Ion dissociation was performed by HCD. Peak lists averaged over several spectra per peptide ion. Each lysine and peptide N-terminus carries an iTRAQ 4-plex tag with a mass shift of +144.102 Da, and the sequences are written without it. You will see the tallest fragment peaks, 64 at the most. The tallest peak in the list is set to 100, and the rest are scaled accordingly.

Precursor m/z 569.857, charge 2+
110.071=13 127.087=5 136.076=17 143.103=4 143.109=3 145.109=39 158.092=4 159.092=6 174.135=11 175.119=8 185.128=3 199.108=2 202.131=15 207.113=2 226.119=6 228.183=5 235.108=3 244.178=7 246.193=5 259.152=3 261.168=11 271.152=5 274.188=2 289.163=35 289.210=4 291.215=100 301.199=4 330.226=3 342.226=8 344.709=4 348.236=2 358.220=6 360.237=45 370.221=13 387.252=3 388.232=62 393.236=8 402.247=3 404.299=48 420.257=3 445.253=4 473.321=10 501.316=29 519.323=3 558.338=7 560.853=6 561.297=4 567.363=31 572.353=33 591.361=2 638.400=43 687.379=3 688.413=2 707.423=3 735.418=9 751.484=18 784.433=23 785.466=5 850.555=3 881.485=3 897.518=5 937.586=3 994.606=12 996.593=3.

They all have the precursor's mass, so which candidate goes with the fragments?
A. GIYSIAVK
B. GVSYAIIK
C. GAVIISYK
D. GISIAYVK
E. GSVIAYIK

E, GSVIAYIK. Counting the matched b and y ions gives 3 for A, 8 for B, 3 for C, 4 for D and 13 for E.

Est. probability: 99%
Peak identities: immonium Y at 136.076 | tag ion at 145.109 | a1 at 174.135 | int(IA) at 185.128 | b1 at 202.131 | int(AY-CO) at 207.113 | int(AY) at 235.108 | a2 at 261.168 | b2-H2O at 271.152 | y1-NH3 at 274.188 | b2 at 289.163 | y1 at 291.215 | a3 at 360.237 | b3-H2O at 370.221 | b3 at 388.232 | y2 at 404.299 | a4 at 473.321 | b4 at 501.316 | prec-H2O++ at 560.853 | y3 at 567.363 | b5 at 572.353 | y4 at 638.400 | a6 at 707.423 | b6 at 735.418 | y5 at 751.484 | y6 at 850.555 | y7 at 937.586